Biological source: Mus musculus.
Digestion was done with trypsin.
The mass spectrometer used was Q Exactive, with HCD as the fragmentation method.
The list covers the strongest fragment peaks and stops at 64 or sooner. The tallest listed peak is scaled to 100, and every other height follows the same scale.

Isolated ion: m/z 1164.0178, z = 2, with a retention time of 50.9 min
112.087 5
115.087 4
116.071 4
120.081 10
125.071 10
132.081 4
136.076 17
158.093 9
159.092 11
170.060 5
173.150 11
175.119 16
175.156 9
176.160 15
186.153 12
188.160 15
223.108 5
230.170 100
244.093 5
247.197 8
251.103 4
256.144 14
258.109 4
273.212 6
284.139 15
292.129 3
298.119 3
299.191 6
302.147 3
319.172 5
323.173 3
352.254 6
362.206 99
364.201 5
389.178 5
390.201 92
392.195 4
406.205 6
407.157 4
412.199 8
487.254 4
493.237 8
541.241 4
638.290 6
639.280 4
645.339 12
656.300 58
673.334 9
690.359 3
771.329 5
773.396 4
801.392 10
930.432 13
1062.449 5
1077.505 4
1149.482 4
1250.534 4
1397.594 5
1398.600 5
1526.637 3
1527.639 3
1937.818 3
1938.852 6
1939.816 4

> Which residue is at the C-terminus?
Arginine (R)

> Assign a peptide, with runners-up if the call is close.
[+229.1629]-C[+57.0215]PWQEFTSYQDYSSGSR [99%]

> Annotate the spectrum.
175.119	y1 +R
319.172	y3 +GS
406.205	y4 +S
493.237	y5 +S
656.300	y6 +Y
771.329	y7 +D
1062.449	y9 +YQ
1149.482	y10 +S
1250.534	y11 +T
1397.594	y12 +F
1526.637	y13 +E
1937.818	y16 +PWQ
390.201	b1 +[+229.1629]-C[+57.0215]
487.254	b2 +P
673.334	b3 +W
801.392	b4 +Q
930.432	b5 +E
1077.505	b6 +F
158.093	y1-NH3
302.147	y3-NH3
389.178	y4-NH3
638.290	y6-H2O
362.206	a1
645.339	a3
773.396	a4
223.108	SY-CO internal
244.093	QD internal
251.103	SY internal
256.144	PW-CO internal
258.109	QE internal
284.139	PW internal
292.129	YQ internal
407.157	YQD internal
412.199	PWQ internal
541.241	PWQE internal
112.087	imm(R-NH3)
120.081	imm(F)
136.076	imm(Y)
159.092	imm(W)
230.170	tag ion
1398.600	y12+i
1527.639	y13+i

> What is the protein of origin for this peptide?
Myozenin-3 (Myoz3, Q8R4E4), residues 160 to 176.

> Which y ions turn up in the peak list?
y1, y3, y4, y5, y6, y7, y9, y10, y11, y12, y13 and y16.

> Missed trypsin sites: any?
None.

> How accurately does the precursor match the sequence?
Referenced to the computed m/z of 1164.0155, the error is +2.0 ppm.